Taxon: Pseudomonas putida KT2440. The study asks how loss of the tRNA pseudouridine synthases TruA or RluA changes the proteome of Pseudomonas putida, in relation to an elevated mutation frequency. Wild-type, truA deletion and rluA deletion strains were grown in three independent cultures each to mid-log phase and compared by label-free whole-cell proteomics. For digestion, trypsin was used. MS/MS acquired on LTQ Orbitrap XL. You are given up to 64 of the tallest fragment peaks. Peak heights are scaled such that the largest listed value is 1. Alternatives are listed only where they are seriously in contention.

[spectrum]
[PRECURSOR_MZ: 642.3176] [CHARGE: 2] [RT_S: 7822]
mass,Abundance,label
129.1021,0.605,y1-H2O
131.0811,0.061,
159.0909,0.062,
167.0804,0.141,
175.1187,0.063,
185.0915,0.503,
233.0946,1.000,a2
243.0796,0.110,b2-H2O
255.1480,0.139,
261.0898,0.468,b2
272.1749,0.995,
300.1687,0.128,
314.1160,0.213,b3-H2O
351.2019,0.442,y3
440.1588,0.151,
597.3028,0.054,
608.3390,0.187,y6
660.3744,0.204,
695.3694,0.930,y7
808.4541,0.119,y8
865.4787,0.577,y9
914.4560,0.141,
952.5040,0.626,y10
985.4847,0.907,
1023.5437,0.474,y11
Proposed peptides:
1) EMASGLSSAVGFK (0.99)
Calculated monoisotopic mass: 1282.6227 Da
Mass error: -1.6 ppm
Intensity explained: 62%
Bonds covered: 7 of 12
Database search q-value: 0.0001
From protein: Phospho-2-dehydro-3-deoxyheptonate aldolase (aroF-I, Q88KG6)
Location: 187-199
Taxon: Pseudomonas putida
Neutral mass: 1282.621 Da
Stretches of unproven order: E1-M2, S8-V10, G11-K13